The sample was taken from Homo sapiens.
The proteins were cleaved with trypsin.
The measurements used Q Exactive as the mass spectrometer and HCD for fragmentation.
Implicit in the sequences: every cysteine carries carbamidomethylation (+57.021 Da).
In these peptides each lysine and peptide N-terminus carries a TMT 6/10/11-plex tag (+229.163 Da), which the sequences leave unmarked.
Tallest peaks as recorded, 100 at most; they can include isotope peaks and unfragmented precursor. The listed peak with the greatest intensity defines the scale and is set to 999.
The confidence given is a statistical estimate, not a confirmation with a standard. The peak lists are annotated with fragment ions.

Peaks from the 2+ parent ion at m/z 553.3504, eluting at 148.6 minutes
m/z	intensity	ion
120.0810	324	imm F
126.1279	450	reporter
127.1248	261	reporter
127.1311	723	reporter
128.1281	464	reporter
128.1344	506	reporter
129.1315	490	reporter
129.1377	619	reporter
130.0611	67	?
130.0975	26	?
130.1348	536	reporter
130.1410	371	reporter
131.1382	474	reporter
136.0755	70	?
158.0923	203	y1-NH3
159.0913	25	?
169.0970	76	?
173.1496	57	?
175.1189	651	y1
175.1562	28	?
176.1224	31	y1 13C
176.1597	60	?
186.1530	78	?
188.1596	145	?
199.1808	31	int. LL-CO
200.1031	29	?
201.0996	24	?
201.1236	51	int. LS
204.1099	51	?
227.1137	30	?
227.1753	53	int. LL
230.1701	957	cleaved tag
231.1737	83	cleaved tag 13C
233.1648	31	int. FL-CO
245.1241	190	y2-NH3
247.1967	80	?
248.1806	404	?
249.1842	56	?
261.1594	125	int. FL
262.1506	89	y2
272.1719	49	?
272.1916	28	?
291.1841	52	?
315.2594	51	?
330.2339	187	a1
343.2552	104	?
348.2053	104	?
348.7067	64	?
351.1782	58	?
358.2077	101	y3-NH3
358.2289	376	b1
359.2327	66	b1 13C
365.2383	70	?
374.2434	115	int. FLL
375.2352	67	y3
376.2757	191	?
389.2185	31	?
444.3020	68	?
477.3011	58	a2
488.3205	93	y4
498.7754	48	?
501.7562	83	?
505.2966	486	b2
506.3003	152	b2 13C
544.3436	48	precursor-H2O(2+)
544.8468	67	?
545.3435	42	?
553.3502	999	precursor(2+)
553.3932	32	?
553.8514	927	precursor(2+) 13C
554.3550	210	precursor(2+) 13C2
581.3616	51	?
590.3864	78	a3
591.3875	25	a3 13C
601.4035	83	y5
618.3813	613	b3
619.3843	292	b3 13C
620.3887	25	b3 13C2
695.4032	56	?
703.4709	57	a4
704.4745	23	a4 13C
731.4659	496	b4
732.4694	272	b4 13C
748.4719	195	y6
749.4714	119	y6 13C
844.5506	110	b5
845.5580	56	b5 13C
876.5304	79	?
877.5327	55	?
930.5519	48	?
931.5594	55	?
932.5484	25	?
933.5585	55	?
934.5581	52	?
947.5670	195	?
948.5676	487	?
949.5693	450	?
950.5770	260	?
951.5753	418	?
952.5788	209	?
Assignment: QFLLLSR
P(correct): 0.99
Also possible: none
Modified residues: only the fixed ones
Theoretical neutral mass: 1104.6858 Da
Mass error: +0.4 ppm
Explained intensity: 74%
Bond coverage: 6 of 6
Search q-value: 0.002
Protein: E3 ubiquitin-protein ligase HECTD3 (HECTD3, Q5T447)
Neutral mass: 1104.686 Da